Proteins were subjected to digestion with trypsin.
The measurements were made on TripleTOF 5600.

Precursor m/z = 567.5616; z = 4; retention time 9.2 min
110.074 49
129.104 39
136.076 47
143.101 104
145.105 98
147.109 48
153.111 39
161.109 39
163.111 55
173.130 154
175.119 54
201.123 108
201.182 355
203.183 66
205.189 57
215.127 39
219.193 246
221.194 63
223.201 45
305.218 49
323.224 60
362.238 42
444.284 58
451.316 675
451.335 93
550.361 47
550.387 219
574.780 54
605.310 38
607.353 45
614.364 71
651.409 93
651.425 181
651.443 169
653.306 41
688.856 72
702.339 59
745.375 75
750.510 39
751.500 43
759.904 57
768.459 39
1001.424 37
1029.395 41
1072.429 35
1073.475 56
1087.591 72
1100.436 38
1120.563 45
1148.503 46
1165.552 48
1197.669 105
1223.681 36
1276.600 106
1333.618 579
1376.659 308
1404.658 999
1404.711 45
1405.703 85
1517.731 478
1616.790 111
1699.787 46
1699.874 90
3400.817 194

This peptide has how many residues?
Peptide length = 15 residues.

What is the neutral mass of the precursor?
A neutral mass of 2266.217 Da follows from (m/z − 1.00728) × 4.

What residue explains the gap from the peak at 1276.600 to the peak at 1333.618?
The gap amounts to 57.018; the matching residue is glycine (G) at residue mass 57.021.

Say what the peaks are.
451.316 y1+; 550.387 y2+; 651.443 y3+; 750.510 y4+; 362.238 b1+; 605.310 b3+; 574.780 b7++; 1276.600 b8+; 1333.618 b9+; 1404.658 b10+; 1517.731 b11+; 1616.790 b12+; 1699.874 b13-H2O+; 1376.659 a10+; 201.123 VT internal

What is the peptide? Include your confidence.
[iTRAQ8plex]-GENEREEQGAIVTVK[iTRAQ8plex] (99%)

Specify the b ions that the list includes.
b1, b3, b7, b8, b9, b10, b11 and b12.

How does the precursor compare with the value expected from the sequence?
The error is -9.1 ppm relative to the theoretical m/z of 567.5667.

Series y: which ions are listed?
y1, y2, y3 and y4.

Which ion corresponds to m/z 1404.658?
The peak at m/z 1404.658 is assigned to b10+, which represents the first 10 residues (GENEREEQGA), charge 1+.